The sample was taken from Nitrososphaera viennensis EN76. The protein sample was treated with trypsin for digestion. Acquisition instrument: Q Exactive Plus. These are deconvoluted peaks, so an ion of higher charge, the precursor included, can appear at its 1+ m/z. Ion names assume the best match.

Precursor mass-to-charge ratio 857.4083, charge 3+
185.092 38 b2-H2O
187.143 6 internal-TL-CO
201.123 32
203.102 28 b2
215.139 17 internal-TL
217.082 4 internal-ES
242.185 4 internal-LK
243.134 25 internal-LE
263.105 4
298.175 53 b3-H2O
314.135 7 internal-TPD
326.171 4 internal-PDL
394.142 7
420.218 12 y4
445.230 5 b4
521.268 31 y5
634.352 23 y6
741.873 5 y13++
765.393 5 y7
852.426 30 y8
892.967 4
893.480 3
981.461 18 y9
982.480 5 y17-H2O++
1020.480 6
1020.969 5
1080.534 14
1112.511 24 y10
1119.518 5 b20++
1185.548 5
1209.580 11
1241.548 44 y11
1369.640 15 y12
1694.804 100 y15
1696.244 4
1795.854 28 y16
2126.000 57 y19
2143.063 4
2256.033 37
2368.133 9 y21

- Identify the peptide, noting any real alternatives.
  TTLESGWTPDLKEMESMITSGTR
Probability: 0.99

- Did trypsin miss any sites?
  Missed cleavage count: 1; located after K12.

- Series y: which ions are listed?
  y4, y5, y6, y7, y8, y9, y10, y11, y12, y13, y15, y16, y19 and y21.

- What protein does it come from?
  Aminotransferase (aspC, A0A060HHE7), residues 227 to 249.